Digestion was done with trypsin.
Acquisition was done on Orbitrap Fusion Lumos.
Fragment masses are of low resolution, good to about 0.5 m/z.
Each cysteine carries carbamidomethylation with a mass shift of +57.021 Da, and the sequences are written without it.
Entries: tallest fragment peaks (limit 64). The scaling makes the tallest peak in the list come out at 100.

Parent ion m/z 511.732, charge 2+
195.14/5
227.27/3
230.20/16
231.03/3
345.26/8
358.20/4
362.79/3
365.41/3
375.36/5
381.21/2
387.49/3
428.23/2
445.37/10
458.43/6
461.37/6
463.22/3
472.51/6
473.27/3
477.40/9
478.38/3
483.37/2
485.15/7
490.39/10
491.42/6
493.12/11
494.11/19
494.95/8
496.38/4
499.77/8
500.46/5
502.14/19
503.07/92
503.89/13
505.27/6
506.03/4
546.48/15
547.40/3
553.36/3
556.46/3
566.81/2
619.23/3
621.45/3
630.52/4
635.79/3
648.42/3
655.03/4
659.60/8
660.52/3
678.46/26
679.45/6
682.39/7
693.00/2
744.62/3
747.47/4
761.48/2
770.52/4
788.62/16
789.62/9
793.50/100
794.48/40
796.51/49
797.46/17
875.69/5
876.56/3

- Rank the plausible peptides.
  TQDGMDLSR
Assignment confidence: 0.99

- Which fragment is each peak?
  m/z 793.50: y7
m/z 503.07: prec-H2O++
m/z 794.48: y7 M+1
m/z 678.46: y6
m/z 230.20: b2
m/z 490.39: y4
m/z 345.26: b3
m/z 505.27: a5
m/z 679.45: y6 M+1
m/z 375.36: y3
m/z 648.42: b6
m/z 621.45: y5
m/z 761.48: b7